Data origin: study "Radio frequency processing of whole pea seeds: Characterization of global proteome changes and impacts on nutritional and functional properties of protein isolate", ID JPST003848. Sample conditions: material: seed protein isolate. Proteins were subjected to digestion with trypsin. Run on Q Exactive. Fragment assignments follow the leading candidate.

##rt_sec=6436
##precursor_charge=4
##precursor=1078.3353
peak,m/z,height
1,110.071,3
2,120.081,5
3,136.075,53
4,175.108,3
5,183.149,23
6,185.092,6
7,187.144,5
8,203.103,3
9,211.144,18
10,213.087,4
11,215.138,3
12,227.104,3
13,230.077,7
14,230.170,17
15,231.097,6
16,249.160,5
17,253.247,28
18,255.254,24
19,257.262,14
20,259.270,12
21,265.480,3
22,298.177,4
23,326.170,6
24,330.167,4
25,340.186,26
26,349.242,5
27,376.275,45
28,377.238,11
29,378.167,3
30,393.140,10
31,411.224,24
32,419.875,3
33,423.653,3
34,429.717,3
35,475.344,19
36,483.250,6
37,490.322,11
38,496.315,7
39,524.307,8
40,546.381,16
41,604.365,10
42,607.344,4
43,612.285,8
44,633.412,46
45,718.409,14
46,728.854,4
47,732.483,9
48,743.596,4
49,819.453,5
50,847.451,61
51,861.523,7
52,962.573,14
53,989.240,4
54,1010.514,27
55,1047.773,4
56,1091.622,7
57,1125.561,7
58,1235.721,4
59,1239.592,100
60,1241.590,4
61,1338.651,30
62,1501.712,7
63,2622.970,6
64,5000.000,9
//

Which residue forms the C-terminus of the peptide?
The residue is lysine (K).

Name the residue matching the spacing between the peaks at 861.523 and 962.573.
gap=101.050; residue=threonine (T); residue mass=101.048

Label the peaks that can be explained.
1239.592	b8+
847.451	b5+
136.075	immonium Y
633.412	y4+
376.275	y1+
1338.651	b9+
1010.514	b6+
340.186	int. PLE
411.224	int. PLEA
183.149	int. PI-CO
475.344	y2+
211.144	int. PI
230.170	tag ion
546.381	y3+
718.409	b4+
962.573	y7+
490.322	b2+
377.238	b1+
393.140	int. YND
604.365	b3+
732.483	y5+
524.307	int. PLEAL
230.077	int. ND
861.523	y6+
1091.622	y8+
1501.712	b10+
326.170	int. IDP
185.092	int. DP-CO
231.097	int. ET
120.081	immonium F
349.242	a1+
187.144	int. TI-CO
819.453	a5+
213.087	int. DP
330.167	int. TID
175.108	int. TT-CO
203.103	int. TT
215.138	int. TI
378.167	int. DVY

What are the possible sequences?
[TMT6plex]-FINNEYNDVYLVTTIDPIPLEALTLQETEVSAVK[TMT6plex] - firm, 99%

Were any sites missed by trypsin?
Zero missed sites.

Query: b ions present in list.
b1, b2, b3, b4, b5, b6, b8, b9 and b10.

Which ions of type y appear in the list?
y1, y2, y3, y4, y5, y6, y7 and y8.

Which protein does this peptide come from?
Nudix hydrolase 3 (KIW84_040839, A0A9D4X8K8, Pisum sativum), residues 136 to 169.